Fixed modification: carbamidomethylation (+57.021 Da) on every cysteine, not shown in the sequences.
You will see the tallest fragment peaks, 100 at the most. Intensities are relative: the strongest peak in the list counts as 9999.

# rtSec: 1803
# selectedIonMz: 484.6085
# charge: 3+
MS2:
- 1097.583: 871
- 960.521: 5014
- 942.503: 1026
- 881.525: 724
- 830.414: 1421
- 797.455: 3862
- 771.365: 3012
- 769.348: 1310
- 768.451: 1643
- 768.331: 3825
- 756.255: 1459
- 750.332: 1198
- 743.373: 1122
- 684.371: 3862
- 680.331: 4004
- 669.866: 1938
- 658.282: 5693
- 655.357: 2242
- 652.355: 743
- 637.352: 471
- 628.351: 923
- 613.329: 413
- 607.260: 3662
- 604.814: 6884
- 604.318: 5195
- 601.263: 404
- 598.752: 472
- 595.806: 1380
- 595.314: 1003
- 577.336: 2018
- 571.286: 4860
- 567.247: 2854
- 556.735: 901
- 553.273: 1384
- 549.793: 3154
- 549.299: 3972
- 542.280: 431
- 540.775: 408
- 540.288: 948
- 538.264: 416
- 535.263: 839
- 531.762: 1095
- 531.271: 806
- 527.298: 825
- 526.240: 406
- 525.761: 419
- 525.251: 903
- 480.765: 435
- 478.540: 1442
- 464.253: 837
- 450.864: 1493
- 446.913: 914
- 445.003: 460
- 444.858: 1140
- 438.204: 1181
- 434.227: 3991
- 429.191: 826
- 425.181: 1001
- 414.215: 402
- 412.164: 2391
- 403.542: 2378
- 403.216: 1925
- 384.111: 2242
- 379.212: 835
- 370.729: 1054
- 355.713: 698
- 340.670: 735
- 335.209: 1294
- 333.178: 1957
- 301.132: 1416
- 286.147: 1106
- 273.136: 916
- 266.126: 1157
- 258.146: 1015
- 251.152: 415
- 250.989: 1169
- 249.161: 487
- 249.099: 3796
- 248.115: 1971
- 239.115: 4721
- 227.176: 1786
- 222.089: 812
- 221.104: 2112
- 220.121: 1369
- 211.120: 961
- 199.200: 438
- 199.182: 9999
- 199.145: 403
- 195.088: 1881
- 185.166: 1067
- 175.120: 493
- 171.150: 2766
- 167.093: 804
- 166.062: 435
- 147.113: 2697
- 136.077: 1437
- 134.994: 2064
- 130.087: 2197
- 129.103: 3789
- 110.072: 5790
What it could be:
1. LIQHYIIHTGEK: 0.99
PTMs: none; Chemical formula: C67H106N18O18; Monoisotopic mass: 1450.7932 Da; Error: +7.2 ppm; Explained intensity: 54%; Backbone bonds with an ion: 10 of 11; Observed mass: 1450.804 Da; Residues the ladder does not order: G10-E11
Interpreted peaks:
imm(H)	110.07
y1-H2O+	129.10
y1-NH3+	130.09
imm(Y)	136.08
y1+	147.11
y3++	167.09
a2+	199.18
internal-HT-CO	211.12
internal-HT-H2O	221.10
b2+	227.18
internal-HT	239.12
internal-IH	251.15
y2-H2O+	258.15
internal-QH	266.13
internal-HY-CO	273.14
y5++	286.15
internal-HY	301.13
y3+	333.18
internal-IQH	379.21
internal-HYI	414.22
internal-HTGE	425.18
internal-QHY	429.19
y4+	434.23
y11+++	446.91
y8++	480.77
internal-HYII	527.30
y9-H2O++	540.29
y9-NH3++	540.78
y9++	549.30
y5-H2O+	553.27
y5+	571.29
y10-H2O++	604.32
y10-NH3++	604.81
y10++	613.33
b5-H2O+	637.35
b5+	655.36
y11++	669.87
y6+	684.37
b6+	768.45
y7+	797.46
b7+	881.53
y8-H2O+	942.50
y8+	960.52
y9+	1097.58

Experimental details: Sample origin: Homo sapiens. Ions fragmented via HCD.